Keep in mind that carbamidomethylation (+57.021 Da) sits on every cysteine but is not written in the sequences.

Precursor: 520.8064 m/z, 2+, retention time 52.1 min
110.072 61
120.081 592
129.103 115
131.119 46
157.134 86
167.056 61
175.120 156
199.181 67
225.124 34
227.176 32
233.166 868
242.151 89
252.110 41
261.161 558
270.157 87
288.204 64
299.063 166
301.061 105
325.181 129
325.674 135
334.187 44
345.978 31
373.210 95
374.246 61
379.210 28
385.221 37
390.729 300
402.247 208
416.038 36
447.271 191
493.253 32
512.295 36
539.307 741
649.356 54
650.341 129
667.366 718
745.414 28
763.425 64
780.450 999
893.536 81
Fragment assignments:
175.120 → y1 +R
288.204 → y2 +I
402.247 → y3 +N
539.307 → y4 +H
270.157 → y4++
667.366 → y5 +Q
334.187 → y5++
780.450 → y6 +L
390.729 → y6++
893.536 → y7 +L
447.271 → y7++
261.161 → b2 +FL
374.246 → b3 +L
385.221 → y3-NH3
650.341 → y5-NH3
325.674 → y5-NH3++
763.425 → y6-NH3
233.166 → a2
512.295 → parent-NH3++
199.181 → internal LL-CO
227.176 → internal LL
242.151 → internal LQ
252.110 → internal HN
379.210 → internal LQH
493.253 → internal LQHN
110.072 → Imm-H
120.081 → Imm-F
Top candidate: FLLQHNIR
Certainty: firm
Modified residues: none
Molecular formula: C48H77N15O11
Precursor mass error: +5.3 ppm
Share of listed intensity explained: 87%
Organism: Homo sapiens
Stretches of unproven order: none

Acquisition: Taxon: Homo sapiens. Which fragmentation method? HCD.